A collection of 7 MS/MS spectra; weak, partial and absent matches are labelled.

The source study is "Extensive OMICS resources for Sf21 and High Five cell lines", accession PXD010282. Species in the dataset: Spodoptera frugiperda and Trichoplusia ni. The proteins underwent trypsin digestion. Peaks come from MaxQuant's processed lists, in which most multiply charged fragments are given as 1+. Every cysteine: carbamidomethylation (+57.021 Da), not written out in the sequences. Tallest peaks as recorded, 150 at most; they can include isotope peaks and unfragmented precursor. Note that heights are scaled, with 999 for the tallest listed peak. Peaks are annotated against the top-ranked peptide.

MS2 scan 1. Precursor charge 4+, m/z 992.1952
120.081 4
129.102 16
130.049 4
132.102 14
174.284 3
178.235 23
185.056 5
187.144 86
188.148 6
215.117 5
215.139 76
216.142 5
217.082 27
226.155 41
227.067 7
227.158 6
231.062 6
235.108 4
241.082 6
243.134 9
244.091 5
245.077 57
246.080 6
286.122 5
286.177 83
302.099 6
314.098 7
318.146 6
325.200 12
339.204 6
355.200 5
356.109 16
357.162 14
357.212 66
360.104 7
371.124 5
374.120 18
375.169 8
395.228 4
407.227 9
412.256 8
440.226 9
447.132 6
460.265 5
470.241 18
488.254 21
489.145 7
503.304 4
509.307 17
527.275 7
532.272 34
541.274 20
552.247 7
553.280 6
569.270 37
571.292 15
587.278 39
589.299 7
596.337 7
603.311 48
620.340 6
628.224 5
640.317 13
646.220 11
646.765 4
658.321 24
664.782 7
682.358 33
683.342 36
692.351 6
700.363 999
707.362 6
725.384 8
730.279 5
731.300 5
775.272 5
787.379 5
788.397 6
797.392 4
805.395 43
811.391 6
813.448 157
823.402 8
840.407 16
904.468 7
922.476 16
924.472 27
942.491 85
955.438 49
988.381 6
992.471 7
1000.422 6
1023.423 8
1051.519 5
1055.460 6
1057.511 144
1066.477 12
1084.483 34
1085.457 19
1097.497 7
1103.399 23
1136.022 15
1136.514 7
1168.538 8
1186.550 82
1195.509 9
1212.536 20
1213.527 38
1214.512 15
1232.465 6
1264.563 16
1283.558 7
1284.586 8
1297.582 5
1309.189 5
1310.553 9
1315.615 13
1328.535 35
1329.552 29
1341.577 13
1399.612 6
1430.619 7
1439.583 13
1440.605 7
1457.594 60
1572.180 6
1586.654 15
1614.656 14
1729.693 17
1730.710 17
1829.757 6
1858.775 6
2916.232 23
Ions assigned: 132.102 (y1+) | 532.272 (y4+) | 603.311 (y5+) | 700.363 (y6+) | 813.448 (y7+) | 407.227 (y7++) | 942.491 (y8+) | 1057.511 (y9+) | 1186.550 (y10+) | 1315.615 (y11+) | 1430.619 (y12+) | 1572.180 (y29++) | 215.139 (b2+) | 286.177 (b3+) | 357.212 (b4+) | 488.254 (b5+) | 589.299 (b6+) | 823.402 (b8+) | 922.476 (b9+) | 1051.519 (b10+) | 243.134 (y2-H2O+) | 682.358 (y6-H2O+) | 683.342 (y6-NH3+) | 924.472 (y8-H2O+) | 1297.582 (y11-H2O+) | 339.204 (b4-H2O+) | 470.241 (b5-H2O+) | 571.292 (b6-H2O+) | 658.321 (b7-H2O+) | 805.395 (b8-H2O+) | 904.468 (b9-H2O+) | 187.144 (a2+) | 217.082 (internal ES) | 226.155 (internal PK) | 227.067 (internal ED-H2O) | 231.062 (internal DD) | 235.108 (internal SF) | 244.091 (internal GEG) | 245.077 (internal ED) | 302.099 (internal DGE) | 325.200 (internal PAR) | 355.200 (internal EPK) | 356.109 (internal DEE-H2O) | 360.104 (internal EDD) | 374.120 (internal DEE) | 375.169 (internal AAMT) | 412.256 (internal KPSV) | 440.226 (internal PARD) | 489.145 (internal EDDE) | 509.307 (internal PKPSV) | 569.270 (internal PARDE) | 596.337 (internal PKPSVS) | 120.081 (imm. F) | 188.148 (a2+ iso1) | 216.142 (b2+ iso1) | 227.158 (internal PK iso1) | 246.080 (internal ED iso1)
Ranked matches:
#1 TLAAMTSFVESDGEGAEPKPSVSEDDEEDELPARDEL 90%
Calculated monoisotopic mass: 3964.7532 Da
Share of listed intensity explained: 73%
Bonds covered: 18 of 36
Neutral mass: 3964.752 Da

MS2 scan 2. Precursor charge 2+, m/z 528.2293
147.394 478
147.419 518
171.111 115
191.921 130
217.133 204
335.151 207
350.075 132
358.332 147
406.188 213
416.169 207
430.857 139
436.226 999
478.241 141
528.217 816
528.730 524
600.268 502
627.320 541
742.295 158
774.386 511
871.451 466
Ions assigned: 335.151 (y2+) | 406.188 (y3+) | 600.268 (y5+) | 416.169 (y7++)
Ranked matches:
#1 (pyro)-QLACGHACR 85%
Calculated monoisotopic mass: 1054.4437 Da
Share of listed intensity explained: 16%
Bonds covered: 4 of 8
Neutral mass: 1054.444 Da

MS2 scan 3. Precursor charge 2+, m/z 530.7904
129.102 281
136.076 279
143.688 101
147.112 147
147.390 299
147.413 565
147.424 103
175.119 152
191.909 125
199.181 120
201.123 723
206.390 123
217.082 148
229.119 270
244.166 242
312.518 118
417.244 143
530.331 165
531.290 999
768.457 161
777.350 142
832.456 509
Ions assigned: no ion series assigned
Ranked matches: no confident match
Neutral mass: 1059.566 Da

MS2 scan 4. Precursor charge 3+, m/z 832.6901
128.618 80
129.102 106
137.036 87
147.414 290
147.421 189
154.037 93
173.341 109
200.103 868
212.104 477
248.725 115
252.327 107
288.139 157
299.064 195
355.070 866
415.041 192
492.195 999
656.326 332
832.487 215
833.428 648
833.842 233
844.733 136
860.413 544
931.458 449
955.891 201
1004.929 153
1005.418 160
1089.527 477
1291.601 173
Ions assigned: no ion series assigned
Ranked matches: no confident match
Neutral mass: 2495.048 Da

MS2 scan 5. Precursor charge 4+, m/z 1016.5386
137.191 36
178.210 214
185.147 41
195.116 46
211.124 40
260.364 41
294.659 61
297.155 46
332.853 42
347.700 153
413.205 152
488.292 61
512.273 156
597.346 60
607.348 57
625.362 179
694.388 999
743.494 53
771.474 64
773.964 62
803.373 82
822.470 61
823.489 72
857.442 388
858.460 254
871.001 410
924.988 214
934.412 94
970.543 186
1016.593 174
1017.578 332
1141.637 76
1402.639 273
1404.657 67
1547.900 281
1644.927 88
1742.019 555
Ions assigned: 597.346 (y5+) | 694.388 (y6+) | 347.700 (y6++) | 857.442 (y7+) | 970.543 (y8+) | 773.964 (y14++) | 822.470 (y15++) | 871.001 (y16++) | 413.205 (b4+) | 512.273 (b5+) | 625.362 (b6+) | 607.348 (b6-H2O+) | 195.116 (internal PP) | 297.155 (internal PQA) | 488.292 (internal PPPPV)
Ranked matches:
#1 PSIDVLPPPGPPMEMPLEEPQAPPPPVIGIIYPPPEVR 90%
Calculated monoisotopic mass: 4062.1250 Da
Share of listed intensity explained: 49%
Bonds covered: 10 of 37
Neutral mass: 4062.125 Da

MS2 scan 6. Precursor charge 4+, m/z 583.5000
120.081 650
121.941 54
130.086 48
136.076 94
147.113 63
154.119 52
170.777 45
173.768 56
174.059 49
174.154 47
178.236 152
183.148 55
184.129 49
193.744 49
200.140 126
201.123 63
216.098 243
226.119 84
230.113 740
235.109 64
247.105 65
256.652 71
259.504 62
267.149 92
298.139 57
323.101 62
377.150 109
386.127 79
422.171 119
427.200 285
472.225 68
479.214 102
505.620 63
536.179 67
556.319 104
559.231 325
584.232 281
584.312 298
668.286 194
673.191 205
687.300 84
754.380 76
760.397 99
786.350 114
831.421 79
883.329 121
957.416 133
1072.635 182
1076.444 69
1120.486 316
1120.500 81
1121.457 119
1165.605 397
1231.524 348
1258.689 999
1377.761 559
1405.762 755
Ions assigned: no ion series assigned
Ranked matches: no peptide assigned
Neutral mass: 2329.971 Da

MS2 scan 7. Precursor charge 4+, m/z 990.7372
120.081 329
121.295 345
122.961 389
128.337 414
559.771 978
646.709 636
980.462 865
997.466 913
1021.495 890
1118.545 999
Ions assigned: 1021.495 (y10+) | 1118.545 (y11+) | 559.771 (y11++) | 997.466 (b10+) | 980.462 (b10-NH3+) | 120.081 (imm. F)
Ranked matches:
#1 VQSPTNAANNPFLSSAPAQSQSIVDLFGPPADTNSTTSK 60%
Neutral mass: 3958.920 Da